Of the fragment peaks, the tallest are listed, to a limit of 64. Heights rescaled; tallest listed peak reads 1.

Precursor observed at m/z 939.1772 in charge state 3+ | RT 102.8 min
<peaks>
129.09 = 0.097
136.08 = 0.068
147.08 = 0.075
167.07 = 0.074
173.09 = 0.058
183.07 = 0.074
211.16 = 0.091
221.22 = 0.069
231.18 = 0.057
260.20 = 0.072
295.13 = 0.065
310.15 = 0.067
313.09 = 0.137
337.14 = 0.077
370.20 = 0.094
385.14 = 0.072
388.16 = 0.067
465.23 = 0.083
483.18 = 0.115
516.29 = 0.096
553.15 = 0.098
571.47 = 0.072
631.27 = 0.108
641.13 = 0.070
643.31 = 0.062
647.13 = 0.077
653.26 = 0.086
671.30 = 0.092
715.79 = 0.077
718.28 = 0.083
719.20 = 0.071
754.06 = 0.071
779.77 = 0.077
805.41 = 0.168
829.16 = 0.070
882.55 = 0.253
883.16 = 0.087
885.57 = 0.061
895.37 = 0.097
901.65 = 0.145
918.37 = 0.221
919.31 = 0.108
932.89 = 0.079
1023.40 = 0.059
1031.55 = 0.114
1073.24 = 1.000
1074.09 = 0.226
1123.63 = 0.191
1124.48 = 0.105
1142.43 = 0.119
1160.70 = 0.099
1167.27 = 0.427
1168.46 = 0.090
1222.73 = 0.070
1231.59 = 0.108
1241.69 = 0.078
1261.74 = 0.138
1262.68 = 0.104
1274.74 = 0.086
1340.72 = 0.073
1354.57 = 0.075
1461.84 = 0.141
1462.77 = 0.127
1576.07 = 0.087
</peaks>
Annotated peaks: 147.08 is y1 +K | 260.20 is y2 +I | 388.16 is y3 +Q | 516.29 is y4 +K | 718.28 is y6 +AM | 805.41 is y7 +S | 918.37 is y8 +I | 1031.55 is y9 +L | 1160.70 is y10 +E | 1261.74 is y11 +T | 631.27 is y11²⁺ | 1461.84 is y13 +SI | 1073.24 is y20²⁺ | 715.79 is y20³⁺ | 1123.63 is y21²⁺ +T | 1167.27 is y22²⁺ +S | 1231.59 is y23²⁺ +Q | 1274.74 is y24²⁺ +S | 882.55 is y25³⁺ +P | 901.65 is y26³⁺ +G | 483.18 is b5 | 671.30 is b7 +ST | 1142.43 is b12 | 1241.69 is b13 +V | 1354.57 is b14 +I | 129.09 is y1-H2O | 370.20 is y3-H2O | 337.14 is b4-H2O | 465.23 is b5-H2O | 653.26 is b7-H2O | 643.31 is a7 | 919.31 is y8 13C | 1262.68 is y11 13C | 1462.77 is y13 13C
Call: LGPSQSTPTGESVISITELISAMKQIK
How sure: firm
Modified residues: none | Formula: C122H211N31O42S | Calculated mass: 2814.5049 Da | From protein: Mitochondrial proton/calcium exchanger protein (Letm1, Q9Z2I0) | Taxon: Mus musculus | Observed mass: 2814.510 Da

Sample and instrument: Sampled organism(s): Mus musculus. Sample details: strain: Swiss; material: brain synaptic membrane fraction; time: postnatal day 15; extract: co-immunoprecipitation, on-bead tryptic digest. Cleaved with trypsin. Mass spectrometer Orbitrap Fusion, fragmentation HCD. Fragment masses are of low resolution, good to about 0.5 m/z.